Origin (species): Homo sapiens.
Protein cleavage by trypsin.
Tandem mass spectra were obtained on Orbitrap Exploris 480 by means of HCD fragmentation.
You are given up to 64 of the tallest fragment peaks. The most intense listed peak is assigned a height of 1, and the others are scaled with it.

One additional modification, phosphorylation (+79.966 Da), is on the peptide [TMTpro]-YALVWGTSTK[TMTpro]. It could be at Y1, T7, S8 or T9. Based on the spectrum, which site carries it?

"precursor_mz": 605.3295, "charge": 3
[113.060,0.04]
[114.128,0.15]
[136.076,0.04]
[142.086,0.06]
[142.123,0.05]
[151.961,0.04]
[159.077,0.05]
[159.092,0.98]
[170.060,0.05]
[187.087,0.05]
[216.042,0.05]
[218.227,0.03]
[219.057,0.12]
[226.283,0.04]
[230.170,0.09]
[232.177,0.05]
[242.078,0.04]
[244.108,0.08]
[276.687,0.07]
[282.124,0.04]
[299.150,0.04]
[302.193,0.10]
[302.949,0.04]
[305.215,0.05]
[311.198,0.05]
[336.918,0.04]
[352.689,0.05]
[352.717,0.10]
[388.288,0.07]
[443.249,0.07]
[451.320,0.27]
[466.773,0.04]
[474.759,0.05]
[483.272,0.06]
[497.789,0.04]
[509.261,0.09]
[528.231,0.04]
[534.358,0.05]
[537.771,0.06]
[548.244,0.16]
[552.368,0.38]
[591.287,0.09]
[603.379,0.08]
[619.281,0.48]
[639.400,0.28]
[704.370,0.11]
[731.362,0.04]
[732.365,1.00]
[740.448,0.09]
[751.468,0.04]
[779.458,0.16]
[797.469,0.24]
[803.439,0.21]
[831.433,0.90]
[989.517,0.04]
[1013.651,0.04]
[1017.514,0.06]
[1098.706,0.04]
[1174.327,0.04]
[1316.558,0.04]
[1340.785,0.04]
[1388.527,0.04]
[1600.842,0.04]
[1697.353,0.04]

Position of the modification: Y1. Written out: [TMTpro]-Y[Phospho]ALVWGTSTK[TMTpro]. Y1 fits b2+ at 619.281, b3+ at 732.365 and b4+ at 831.433; the alternative, T7, fails to. Localization to Y1 is in line with b2+ at 619.281, b3+ at 732.365 and b4+ at 831.433; localization to S8 is not. b2+ at 619.281, b3+ at 732.365 and b4+ at 831.433 can be explained by Y1 but not by T9.

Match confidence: 99%
Peaks accounted for:
immonium Y 136.076
int(GT) 159.077
immonium W 159.092
immonium Y(ph) 216.042
int(WG) 244.108
y2++ 276.687
cleaved tag 305.215
y3-H2O++ 311.198
y1+ 451.320
y6-H2O++ 483.272
y2-H2O+ 534.358
b1+ 548.244
y2+ 552.368
a2+ 591.287
b2+ 619.281
y3+ 639.400
a3+ 704.370
b3+ 732.365
y4+ 740.448
y5-H2O+ 779.458
y5+ 797.469
a4+ 803.439
b4+ 831.433
a5+ 989.517
b5+ 1017.514